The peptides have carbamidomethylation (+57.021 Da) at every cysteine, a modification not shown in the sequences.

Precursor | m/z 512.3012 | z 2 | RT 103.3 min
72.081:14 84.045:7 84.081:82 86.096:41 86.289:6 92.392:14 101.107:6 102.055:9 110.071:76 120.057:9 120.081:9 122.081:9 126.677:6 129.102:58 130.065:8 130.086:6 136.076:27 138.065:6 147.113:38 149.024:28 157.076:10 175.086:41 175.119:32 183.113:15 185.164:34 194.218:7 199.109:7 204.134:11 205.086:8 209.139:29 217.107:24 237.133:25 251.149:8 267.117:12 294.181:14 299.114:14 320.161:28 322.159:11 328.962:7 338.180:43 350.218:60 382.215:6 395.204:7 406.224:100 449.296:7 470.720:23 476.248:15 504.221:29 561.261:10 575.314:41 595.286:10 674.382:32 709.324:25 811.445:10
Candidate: VIHVVGTNGK [99%]
Modifications: none | Matched intensity: 57% | Bonds covered: 6 of 9 | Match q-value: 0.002 | Order not fixed by the main ion series: V1-I2, G6-N8
Peak annotations:
72.081: imm(V)
84.081: imm(K-NH3)
86.096: imm(L/I)
101.107: imm(K)
110.071: imm(H)
129.102: y1-H2O
130.086: y1-NH3
147.113: y1
185.164: a2
204.134: y2
209.139: internal HV-CO
237.133: internal HV
251.149: internal IH
350.218: b3
406.224: y8 2+
476.248: y5
575.314: y6
674.382: y7
811.445: y8

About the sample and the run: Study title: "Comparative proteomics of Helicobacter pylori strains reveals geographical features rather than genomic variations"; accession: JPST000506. Conditions of this sample: organism: Helicobacter pylori. Protease: trypsin.